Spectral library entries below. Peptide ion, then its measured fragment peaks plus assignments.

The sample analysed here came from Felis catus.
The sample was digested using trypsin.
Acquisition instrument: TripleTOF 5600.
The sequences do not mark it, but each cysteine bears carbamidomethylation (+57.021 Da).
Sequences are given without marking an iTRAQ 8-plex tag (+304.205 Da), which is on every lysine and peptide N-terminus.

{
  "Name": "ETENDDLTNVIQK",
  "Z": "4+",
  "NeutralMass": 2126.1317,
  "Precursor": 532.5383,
  "mzs": [102.057, 129.102, 136.076, 139.088, 141.094, 143.105, 145.101, 145.111, 147.110, 149.117, 153.109, 158.082, 159.095, 160.092, 163.112, 175.119, 201.186, 203.183, 205.191, 216.101, 219.193, 221.197, 223.202, 230.082, 294.143, 305.211, 344.168, 345.104, 401.247, 406.258, 418.301, 434.249, 434.267, 451.293, 451.319, 491.278, 517.294, 535.299, 561.355, 562.348, 579.365, 579.391, 604.364, 630.371, 636.346, 664.346, 692.454, 692.478, 759.378, 759.404, 759.425, 893.405, 893.427, 915.503, 917.521, 990.424, 990.444, 991.414, 1008.401, 1008.437, 1008.473, 1063.622, 1064.649, 1204.546],
  "intensities": [10, 7, 11, 12, 11, 23, 13, 11, 9, 9, 14, 7, 12, 6, 8, 20, 42, 17, 21, 19, 33, 13, 14, 9, 6, 13, 13, 14, 8, 8, 6, 100, 21, 12, 54, 7, 30, 15, 19, 49, 29, 19, 13, 13, 8, 26, 21, 8, 7, 17, 19, 7, 7, 7, 7, 9, 6, 9, 9, 39, 24, 74, 14, 8],
  "annotation": ["", "", "", "", "", "", "", "", "", "", "", "", "", "", "", "", "", "", "", "", "", "", "", "", "", "intact tag", "", "", "", "a1", "", "b1", "", "", "y1", "", "b2-H2O", "b2", "", "y2-NH3", "y2", "", "", "", "a3", "b3", "y3", "", "", "", "", "b5", "", "", "", "b6-H2O", "", "b6-NH3", "", "b6", "", "", "", "b8-H2O"]
}
Probability: 99%

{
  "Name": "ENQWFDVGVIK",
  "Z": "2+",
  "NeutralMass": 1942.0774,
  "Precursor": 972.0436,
  "mzs": [110.071, 129.103, 136.075, 138.055, 144.082, 145.101, 145.111, 149.116, 168.066, 171.058, 175.120, 201.184, 203.183, 204.085, 205.191, 219.193, 221.195, 223.202, 274.099, 305.210, 331.140, 418.286, 434.249, 434.267, 451.300, 451.322, 454.195, 455.181, 525.266, 548.306, 564.401, 565.325, 657.402, 676.351, 676.380, 720.479, 770.497, 808.414, 819.536, 819.583, 834.425, 862.396, 862.429, 863.460, 934.609, 1009.489, 1081.534, 1081.658, 1124.504, 1124.540, 1124.575, 1223.631, 1280.609, 1379.658, 1379.710, 1389.534, 1390.462, 1492.768, 1492.816, 1926.078, 1942.086, 1943.678, 1944.070, 1944.146],
  "intensities": [13, 19, 14, 14, 7, 10, 8, 7, 11, 20, 9, 33, 16, 11, 12, 25, 16, 12, 7, 17, 8, 9, 28, 15, 11, 73, 8, 7, 7, 10, 18, 8, 11, 25, 16, 15, 9, 8, 15, 12, 7, 7, 8, 8, 9, 12, 7, 8, 21, 26, 7, 9, 11, 12, 13, 8, 8, 11, 8, 17, 87, 8, 100, 54],
  "annotation": ["", "", "", "", "", "", "", "", "", "", "", "", "", "", "", "", "", "", "", "intact tag", "", "", "b1", "", "", "y1", "", "", "", "b2", "y2", "", "", "b3", "", "y4", "", "", "", "", "", "", "b4", "", "", "b5", "", "y7", "", "b6", "", "", "b8", "", "b9", "", "", "b10", "y10-NH3", "", "", "", "", ""]
}
Probability: 99%

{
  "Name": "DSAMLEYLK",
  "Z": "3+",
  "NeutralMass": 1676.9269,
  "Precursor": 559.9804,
  "mzs": [102.057, 104.055, 129.104, 136.077, 139.088, 141.094, 143.106, 145.107, 147.112, 149.119, 157.099, 175.119, 201.184, 203.185, 205.190, 215.123, 217.136, 219.196, 221.197, 223.204, 229.117, 243.136, 245.135, 249.160, 259.096, 265.118, 305.211, 376.246, 404.279, 420.238, 451.316, 479.277, 489.260, 505.322, 507.246, 507.267, 508.326, 508.350, 517.350, 517.367, 533.311, 550.311, 564.402, 578.302, 579.284, 616.435, 623.365, 635.332, 681.334, 681.363, 709.320, 709.346, 710.338, 724.416, 728.460, 744.495, 770.460, 782.395, 794.438, 822.428, 856.506, 951.444, 951.472, 951.497],
  "intensities": [6, 6, 7, 78, 8, 9, 20, 19, 9, 9, 5, 5, 45, 26, 27, 7, 5, 28, 14, 13, 5, 8, 5, 6, 6, 7, 19, 5, 31, 49, 98, 7, 13, 5, 8, 25, 6, 7, 9, 18, 8, 13, 30, 100, 5, 11, 5, 11, 6, 11, 14, 83, 15, 7, 6, 12, 8, 10, 5, 26, 5, 13, 21, 10],
  "annotation": ["", "", "", "imm(Y)", "", "", "", "", "", "", "", "", "", "", "", "", "", "", "", "", "", "", "", "", "", "", "intact tag", "", "", "b1", "y1", "a2", "b2-H2O", "", "", "b2", "", "", "", "", "", "a3", "y2", "b3", "", "", "", "", "", "", "", "b4", "", "", "", "", "", "", "a5", "b5", "y4", "", "b6", ""]
}
Probability: 99%